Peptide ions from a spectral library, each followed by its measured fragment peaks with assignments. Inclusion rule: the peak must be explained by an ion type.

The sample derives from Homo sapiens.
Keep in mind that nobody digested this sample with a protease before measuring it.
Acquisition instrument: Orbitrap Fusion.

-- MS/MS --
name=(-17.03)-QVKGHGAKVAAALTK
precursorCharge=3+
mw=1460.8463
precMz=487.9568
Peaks
110.071   14 "Imm-H"
129.102   100 "y1-H2O"
130.086   11 "y1-NH3"
147.113   24 "y1"
248.160   27 "y2"
395.222   43 "b8 2+"
435.749   15 "b9-H2O 2+"
444.755   25 "b9 2+"
503.322   8 "y5"
515.794   9 "b11 2+"
533.280   11 "b5"
562.327   11 "y12 2+"
574.355   48 "y6"
590.304   11 "b6"
661.341   45 "b7"
673.424   53 "y7"
801.521   11 "y8"
1101.615   43 "b12"
P(correct): 0.99

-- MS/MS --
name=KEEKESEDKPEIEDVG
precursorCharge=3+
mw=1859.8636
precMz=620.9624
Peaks
175.107   2 "y2"
187.107   3 "internal DV-CO"
215.102   1 "internal DV"
227.102   3 "internal PE"
240.134   1 "b2-H2O"
245.076   2 "internal ED"
340.185   1 "internal PEI"
387.187   1 "b3"
469.229   1 "internal PEIE"
515.285   1 "b4"
552.261   1 "b9 2+"
584.258   6 "internal PEIED"
656.798   2 "b11-NH3 2+"
713.346   3 "b6-H2O"
860.398   1 "b7"
975.425   7 "b8"
1103.526   6 "b9"
1329.599   11 "b11"
1442.705   10 "b12"
1571.751   10 "b13"
1668.755   21 "b14-H2O"
1686.769   100 "b14"
P(correct): 0.99

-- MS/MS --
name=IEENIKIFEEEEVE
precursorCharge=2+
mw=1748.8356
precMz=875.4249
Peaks
102.054   29 "Imm-E"
148.060   67 "y1"
215.139   74 "a2"
229.118   17 "y2-H2O"
243.133   87 "b2"
247.129   82 "y2"
370.123   19 "internal EEE-H2O"
388.134   22 "internal EEE"
486.220   60 "b4"
599.305   36 "b5"
687.846   28 "b11 2+"
840.483   100 "b7"
987.552   63 "b8"
1116.593   24 "b9"
1245.627   31 "b10"
1374.686   44 "b11"
1503.720   75 "b12"
P(correct): 0.99

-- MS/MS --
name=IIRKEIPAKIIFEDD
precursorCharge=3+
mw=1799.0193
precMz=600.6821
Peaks
102.055   5 "Imm-E"
120.081   35 "Imm-F"
134.044   42 "y1"
199.180   12 "a2"
231.060   13 "y2-H2O"
249.071   46 "y2"
249.123   6 "internal FE-CO"
277.117   7 "internal FE"
297.192   13 "internal PAK"
320.710   7 "b5 2+"
377.252   29 "b6 2+"
392.144   6 "internal FED"
523.362   23 "internal PAKII"
527.331   8 "internal IRKE"
623.393   8 "b5-NH3"
638.426   16 "b11 2+"
640.415   100 "b5"
725.505   77 "a6"
753.499   97 "b6"
921.593   12 "b8"
1047.528   29 "y9"
1049.692   65 "b9"
1144.756   56 "b10-H2O"
1162.767   75 "b10"
1551.956   52 "b13"
1666.979   31 "b14"
P(correct): 0.99

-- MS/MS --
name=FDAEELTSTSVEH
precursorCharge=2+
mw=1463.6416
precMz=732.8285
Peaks
102.055   13 "Imm-E"
120.080   11 "Imm-F"
156.076   14 "y1"
263.102   19 "b2"
334.140   23 "b3"
471.220   24 "y4"
659.302   55 "y6"
760.345   100 "y7"
873.426   61 "y8"
1002.474   46 "y9"
P(correct): 0.99